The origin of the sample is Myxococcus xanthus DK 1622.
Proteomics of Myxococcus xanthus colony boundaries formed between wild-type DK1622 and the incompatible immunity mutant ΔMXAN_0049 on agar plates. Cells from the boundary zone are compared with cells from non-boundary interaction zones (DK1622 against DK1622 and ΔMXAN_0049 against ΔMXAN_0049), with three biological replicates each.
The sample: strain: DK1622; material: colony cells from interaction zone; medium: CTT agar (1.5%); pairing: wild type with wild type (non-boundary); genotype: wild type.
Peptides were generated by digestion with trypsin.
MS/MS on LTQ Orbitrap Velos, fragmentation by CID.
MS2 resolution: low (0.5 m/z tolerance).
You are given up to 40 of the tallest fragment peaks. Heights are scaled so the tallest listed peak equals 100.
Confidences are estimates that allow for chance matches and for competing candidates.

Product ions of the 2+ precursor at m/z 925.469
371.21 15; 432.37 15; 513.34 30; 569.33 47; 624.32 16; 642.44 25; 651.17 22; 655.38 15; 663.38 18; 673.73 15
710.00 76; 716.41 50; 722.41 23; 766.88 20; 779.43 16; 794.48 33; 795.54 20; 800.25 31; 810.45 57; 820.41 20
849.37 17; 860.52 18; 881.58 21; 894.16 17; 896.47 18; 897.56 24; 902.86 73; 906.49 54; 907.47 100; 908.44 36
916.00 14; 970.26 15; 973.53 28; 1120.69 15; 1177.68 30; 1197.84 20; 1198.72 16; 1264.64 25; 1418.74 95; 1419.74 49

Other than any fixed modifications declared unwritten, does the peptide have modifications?
None.

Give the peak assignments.
mz,ion
1418.74,y14
710.00,y14++
716.41,y6
1419.74,y14 iso1
569.33,y5
1177.68,y11
973.53,y9
1264.64,y12
766.88,y15++
371.21,y3
432.37,b4
1120.69,y10
655.38,b7-H2O

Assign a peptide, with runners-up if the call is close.
FLGNPGSGFAGEFPTPVR
Confidence: near certain, 99%

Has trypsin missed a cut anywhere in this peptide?
No, none.

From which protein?
TonB-dependent transporter Oar (oar, P38370), residues 807 to 824; number of other genes with the same peptide: 1.